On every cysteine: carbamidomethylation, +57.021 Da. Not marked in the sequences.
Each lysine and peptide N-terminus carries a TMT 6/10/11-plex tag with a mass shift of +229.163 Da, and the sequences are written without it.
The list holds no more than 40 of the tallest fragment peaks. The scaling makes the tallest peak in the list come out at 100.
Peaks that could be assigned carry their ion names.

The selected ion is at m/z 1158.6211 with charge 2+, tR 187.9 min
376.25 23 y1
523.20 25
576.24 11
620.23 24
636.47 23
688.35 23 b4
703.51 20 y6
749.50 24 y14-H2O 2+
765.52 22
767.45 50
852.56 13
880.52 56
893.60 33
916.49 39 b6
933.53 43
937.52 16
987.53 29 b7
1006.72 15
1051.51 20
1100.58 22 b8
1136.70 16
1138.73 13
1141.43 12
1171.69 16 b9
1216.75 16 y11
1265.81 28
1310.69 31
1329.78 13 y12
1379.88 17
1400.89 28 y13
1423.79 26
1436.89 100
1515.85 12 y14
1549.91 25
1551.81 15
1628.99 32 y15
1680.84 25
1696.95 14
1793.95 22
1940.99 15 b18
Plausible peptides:
#1 DDIDLDALAAEIEGAGAAK (prob. 90%)
Modifications: only the fixed ones
Formula: C94[13C]8H168N22[15N]2O36
Monoisotopic mass: 2315.2262 Da
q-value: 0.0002
Protein: Eukaryotic translation initiation factor 5B (EIF5B, O60841)
Residues: 15-33
Species: Homo sapiens
Measured neutral mass: 2315.228 Da
Residues whose order the peaks leave open: D1-D4, A10-E13, G14-A18

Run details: Sampled organism(s): Homo sapiens. Sample details: run type: fraction series; strain: Jurkat; material: cells; health: T-cell acute lymphoblastic leukemia cell line; time: 4 hours; tmt channels: vehicle (DMSO) x3, ALV1 1 µM, ALV2 1 µM; fraction: 15. Digestion: trypsin. The spectra come from Orbitrap Fusion Lumos, and fragmentation was by CID. The fragment scans are low resolution (about ±0.5 m/z).